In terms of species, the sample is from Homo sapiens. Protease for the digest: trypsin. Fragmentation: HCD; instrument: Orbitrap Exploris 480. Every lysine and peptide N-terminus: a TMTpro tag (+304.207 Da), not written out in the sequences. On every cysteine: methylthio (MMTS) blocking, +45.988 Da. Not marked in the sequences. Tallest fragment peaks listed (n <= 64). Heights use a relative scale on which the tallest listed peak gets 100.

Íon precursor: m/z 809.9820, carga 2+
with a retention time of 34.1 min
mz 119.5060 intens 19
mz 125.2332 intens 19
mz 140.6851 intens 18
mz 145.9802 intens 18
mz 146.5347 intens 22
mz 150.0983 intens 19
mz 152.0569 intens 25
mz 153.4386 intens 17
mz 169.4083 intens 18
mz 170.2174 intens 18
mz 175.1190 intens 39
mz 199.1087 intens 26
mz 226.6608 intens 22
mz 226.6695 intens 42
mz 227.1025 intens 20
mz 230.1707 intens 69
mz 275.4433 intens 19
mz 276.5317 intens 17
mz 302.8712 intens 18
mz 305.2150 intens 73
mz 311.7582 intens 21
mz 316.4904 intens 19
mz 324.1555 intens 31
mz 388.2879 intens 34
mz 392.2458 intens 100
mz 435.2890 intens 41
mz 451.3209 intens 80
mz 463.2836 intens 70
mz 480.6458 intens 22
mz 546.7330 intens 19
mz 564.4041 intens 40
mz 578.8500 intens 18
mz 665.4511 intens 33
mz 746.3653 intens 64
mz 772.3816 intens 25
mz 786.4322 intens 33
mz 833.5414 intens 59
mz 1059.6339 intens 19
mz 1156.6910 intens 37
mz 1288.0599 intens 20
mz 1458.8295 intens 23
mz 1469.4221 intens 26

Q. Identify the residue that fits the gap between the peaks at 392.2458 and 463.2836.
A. gap=71.0378; residue=alanine (A); residue mass=71.0371

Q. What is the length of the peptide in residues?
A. Number of residues: 10.

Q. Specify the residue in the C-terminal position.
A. Lysine, written K.

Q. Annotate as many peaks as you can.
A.
* 392.2458 = b1+
* 451.3209 = y1+
* 305.2150 = intact tag
* 463.2836 = b2+
* 833.5414 = y5+
* 435.2890 = a2+
* 564.4041 = y2+
* 1156.6910 = y8+
* 665.4511 = y3+
* 786.4322 = b5+
* 324.1555 = int PPE
* 1059.6339 = y7+
* 578.8500 = y8++

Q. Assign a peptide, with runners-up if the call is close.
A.
1. SAPPEPATLK [near certain]

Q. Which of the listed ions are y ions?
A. y1, y2, y3, y5, y7 and y8.

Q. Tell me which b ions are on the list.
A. b1, b2 and b5.